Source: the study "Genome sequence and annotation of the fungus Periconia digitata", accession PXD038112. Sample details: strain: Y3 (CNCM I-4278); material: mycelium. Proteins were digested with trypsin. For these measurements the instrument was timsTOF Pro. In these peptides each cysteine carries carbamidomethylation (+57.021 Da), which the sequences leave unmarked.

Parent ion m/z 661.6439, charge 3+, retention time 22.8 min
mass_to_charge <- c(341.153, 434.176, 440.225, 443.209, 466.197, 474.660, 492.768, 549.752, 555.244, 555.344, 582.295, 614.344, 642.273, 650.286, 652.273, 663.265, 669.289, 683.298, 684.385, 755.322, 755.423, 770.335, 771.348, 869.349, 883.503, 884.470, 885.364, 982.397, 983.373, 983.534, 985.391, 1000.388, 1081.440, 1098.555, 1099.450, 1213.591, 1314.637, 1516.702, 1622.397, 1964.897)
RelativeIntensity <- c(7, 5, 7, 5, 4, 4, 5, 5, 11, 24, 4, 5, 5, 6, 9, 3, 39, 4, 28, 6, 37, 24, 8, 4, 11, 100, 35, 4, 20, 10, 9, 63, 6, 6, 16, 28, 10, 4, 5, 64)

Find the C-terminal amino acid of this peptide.
A, alanine.

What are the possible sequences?
KLAELEAEVDDTNDVHNA [99%]

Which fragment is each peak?
341.153 -> y3, 434.176 -> y8-H2O++, 440.225 -> y4, 443.209 -> int AELE, 466.197 -> int NDVH, 555.244 -> y5, 555.344 -> b5, 652.273 -> y6-NH3, 669.289 -> y6, 684.385 -> b6, 755.423 -> b7, 770.335 -> y7, 884.470 -> b8, 885.364 -> y8, 983.373 -> y9-NH3, 983.534 -> b9, 1000.388 -> y9, 1081.440 -> y10-H2O, 1098.555 -> b10, 1099.450 -> y10, 1213.591 -> b11, 1314.637 -> b12

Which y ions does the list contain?
y3, y4, y5, y6, y7, y8, y9 and y10.

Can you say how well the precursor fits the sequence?
Since the calculated m/z is 661.6482, the error works out to -6.6 ppm.

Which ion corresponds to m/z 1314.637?
At m/z 1314.637: b12, corresponding to the first 12 residues (KLAELEAEVDDT), charge 1+.